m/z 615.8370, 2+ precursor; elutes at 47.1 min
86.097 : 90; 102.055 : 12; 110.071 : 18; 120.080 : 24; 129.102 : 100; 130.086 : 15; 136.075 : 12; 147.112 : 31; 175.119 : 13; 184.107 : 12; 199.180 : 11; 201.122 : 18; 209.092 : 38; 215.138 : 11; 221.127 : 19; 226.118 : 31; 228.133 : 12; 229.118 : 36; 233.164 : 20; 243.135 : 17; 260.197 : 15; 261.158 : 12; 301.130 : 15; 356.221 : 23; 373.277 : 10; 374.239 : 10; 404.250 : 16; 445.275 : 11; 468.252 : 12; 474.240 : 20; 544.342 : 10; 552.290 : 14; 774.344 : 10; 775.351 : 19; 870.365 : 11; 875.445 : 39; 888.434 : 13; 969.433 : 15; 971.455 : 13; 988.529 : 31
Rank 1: NKIDTDVANLK
Confidence in the match: confident
Modifications: none | Formula: C52H91N15O19 | Theoretical neutral mass: 1229.6616 Da | Matched intensity: 45% | Bonds covered: 7 of 10 | Protein match: MCUR1 (MEDL_67598, A0A8S3VM80) | Protein positions: 311-321 | Protein's organism: Mytilus edulis
Assignments:
  129.102 y1-H2O
  86.097 Imm-L/I
  875.445 y8
  147.112 y1
  988.529 y9
  226.118 b2-NH3
  260.197 y2
  130.086 y1-NH3
  445.275 y4
  544.342 y5
  374.239 y3

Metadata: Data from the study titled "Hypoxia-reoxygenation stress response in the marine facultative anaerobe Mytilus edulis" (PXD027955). The sample under study is from Mytilus edulis. The protein sample was treated with trypsin for digestion. Tandem mass spectra were obtained on Q Exactive.